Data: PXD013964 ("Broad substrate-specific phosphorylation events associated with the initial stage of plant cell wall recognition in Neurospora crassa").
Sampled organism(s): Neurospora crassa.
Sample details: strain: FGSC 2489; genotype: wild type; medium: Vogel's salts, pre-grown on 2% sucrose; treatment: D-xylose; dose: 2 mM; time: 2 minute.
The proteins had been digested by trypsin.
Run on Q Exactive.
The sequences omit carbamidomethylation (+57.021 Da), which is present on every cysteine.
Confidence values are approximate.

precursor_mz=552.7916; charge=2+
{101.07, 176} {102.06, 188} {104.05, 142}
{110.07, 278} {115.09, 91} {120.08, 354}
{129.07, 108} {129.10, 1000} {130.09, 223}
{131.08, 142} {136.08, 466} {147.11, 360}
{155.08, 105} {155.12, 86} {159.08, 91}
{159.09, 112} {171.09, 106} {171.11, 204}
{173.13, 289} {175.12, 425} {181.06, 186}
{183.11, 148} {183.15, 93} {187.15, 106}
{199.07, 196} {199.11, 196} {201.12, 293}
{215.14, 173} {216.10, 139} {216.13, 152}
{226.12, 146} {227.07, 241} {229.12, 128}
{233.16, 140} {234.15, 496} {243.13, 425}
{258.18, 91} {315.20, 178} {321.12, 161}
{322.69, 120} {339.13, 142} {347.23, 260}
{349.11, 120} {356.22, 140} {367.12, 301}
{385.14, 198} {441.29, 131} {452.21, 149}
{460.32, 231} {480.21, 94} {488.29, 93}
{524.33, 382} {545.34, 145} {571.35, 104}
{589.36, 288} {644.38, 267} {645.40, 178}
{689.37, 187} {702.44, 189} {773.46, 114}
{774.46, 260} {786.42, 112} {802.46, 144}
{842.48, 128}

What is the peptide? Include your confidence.
EDGTLEILSK
Probability correct: 0.99

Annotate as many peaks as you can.
  147.11 y1
  234.15 y2
  347.23 y3
  460.32 y4
  589.36 y5
  702.44 y6
  129.10 y1-H2O
  130.09 y1-NH3
  216.13 y2-H2O
  571.35 y5-H2O
  227.07 b2-H2O
  385.14 b4-H2O
  102.06 a1
  356.22 int. LEI

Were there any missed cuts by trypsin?
None were missed.

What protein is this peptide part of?
Nucleolar protein 58 (nop-58, Q8X066), residues 534 to 543.

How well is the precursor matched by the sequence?
The theoretical m/z is 552.7928, which gives an error of -2.1 ppm.